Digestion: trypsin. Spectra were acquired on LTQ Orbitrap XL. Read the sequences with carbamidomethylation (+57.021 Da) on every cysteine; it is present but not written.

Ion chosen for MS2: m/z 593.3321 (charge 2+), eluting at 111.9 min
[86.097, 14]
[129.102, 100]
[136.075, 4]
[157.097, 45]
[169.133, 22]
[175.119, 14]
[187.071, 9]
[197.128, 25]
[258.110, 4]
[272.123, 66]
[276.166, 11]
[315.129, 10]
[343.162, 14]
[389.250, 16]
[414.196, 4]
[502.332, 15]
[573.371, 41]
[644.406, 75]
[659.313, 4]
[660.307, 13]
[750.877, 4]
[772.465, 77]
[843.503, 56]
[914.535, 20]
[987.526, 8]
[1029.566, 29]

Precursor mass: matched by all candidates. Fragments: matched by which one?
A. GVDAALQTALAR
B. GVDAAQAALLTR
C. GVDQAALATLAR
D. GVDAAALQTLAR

GVDAAQAALLTR, option B. b and y ions with a match: 9 for A, 14 for B, 6 for C and 9 for D.

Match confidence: 99%
Ions assigned: 129.102 a2, 772.465 y7, 644.406 y6, 272.123 b3, 843.503 y8, 157.097 b2, 573.371 y5, 1029.566 y10, 914.535 y9, 389.250 y3, 502.332 y4, 175.119 y1, 86.097 Imm-L/I, 343.162 b4, 276.166 y2, 187.071 internal DA, 414.196 b5, 258.110 internal DAA